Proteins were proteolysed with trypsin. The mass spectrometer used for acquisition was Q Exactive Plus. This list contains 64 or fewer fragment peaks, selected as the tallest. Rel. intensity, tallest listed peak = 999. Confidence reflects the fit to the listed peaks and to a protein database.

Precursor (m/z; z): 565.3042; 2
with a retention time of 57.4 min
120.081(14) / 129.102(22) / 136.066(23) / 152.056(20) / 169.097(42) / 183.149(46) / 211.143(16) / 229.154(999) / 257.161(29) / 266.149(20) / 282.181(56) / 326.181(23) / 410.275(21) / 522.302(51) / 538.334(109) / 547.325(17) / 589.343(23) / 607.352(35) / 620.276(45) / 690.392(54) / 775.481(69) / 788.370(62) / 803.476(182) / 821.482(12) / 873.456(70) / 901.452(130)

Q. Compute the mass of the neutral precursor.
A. 1128.594 Da; that is (m/z − 1.00728) times 2.

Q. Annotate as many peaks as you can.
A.
- 229.154: y2
- 873.456: y8
- 257.161: b2
- 620.276: b5
- 788.370: b7
- 901.452: b8
- 211.143: y2-H2O
- 326.181: b3-H3PO4
- 522.302: b5-H3PO4
- 690.392: b7-H3PO4
- 803.476: b8-H3PO4
- 169.097: int PA
- 282.181: int PAL

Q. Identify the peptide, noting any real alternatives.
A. KQS(+79.97)PVPALPI
Match confidence: 99%

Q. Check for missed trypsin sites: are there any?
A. n = 1; after K1.

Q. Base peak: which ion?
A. m/z 229.154 is y2: the last 2 residues (PI), charge 1+.

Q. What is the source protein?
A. E3 ubiquitin-protein ligase HERC2 (HERC2, O95714), residues 2452 to 2461.

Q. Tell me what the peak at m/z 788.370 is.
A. What appears at m/z 788.370 is b7, namely the first 7 residues (KQSPVPA), charge 1+.